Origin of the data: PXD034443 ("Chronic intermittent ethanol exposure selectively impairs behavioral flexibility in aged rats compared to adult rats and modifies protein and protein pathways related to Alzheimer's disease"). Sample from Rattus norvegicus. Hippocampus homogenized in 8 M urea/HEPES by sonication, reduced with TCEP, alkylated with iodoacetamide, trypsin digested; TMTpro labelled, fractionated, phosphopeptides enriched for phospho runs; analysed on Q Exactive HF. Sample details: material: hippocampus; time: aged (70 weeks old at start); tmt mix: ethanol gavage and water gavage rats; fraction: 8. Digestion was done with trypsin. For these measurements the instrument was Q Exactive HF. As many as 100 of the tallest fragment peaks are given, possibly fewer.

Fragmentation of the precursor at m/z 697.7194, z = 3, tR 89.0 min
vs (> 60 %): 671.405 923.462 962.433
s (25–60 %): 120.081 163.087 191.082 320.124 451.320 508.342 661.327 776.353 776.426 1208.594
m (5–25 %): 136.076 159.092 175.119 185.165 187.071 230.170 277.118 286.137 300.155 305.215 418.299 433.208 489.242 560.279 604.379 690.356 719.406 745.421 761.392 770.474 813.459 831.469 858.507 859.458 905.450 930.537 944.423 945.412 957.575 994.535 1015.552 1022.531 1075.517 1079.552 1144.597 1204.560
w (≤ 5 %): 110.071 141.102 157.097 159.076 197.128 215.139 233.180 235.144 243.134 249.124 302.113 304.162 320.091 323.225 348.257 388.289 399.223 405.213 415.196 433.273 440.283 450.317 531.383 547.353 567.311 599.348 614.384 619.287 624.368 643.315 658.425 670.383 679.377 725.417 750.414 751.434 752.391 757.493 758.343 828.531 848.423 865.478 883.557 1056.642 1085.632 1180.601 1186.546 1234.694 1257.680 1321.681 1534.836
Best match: [+304.2071]-IWN[+0.9840]GM[+15.9949]VGELVYGK[+304.2071]
Match confidence: 99%
Alternatives: none close
Modifications: a TMTpro tag on the N-terminus, deamidation on N3, oxidation on M5 and a TMTpro tag on K13 | Monoisotopic mass: 2090.1367 Da | Error: -0.2 ppm | Share of listed intensity explained: 43% | Neutral mass: 2090.136 Da | Order taken from the database: none
Ion assignments:
mz,ion
136.076,Y immonium
159.092,W immonium
286.137,int VGE
300.155,int GEL
305.215,whole tag
320.091,int N[+0.9840]GM[+15.9949]
399.223,int VGEL
418.299,b1
451.320,y1
508.342,y2
604.379,b2
671.405,y3
719.406,b3
770.474,y4
776.426,b4
859.458,b5-CH4SO
883.557,y5
905.450,b5-H2O
923.462,b5
994.535,a6
1015.552,b7-CH4SO
1022.531,b6
1079.552,b7
1144.597,b8-CH4SO
1180.601,a8
1208.594,b8
1257.680,b9-CH4SO
1321.681,b9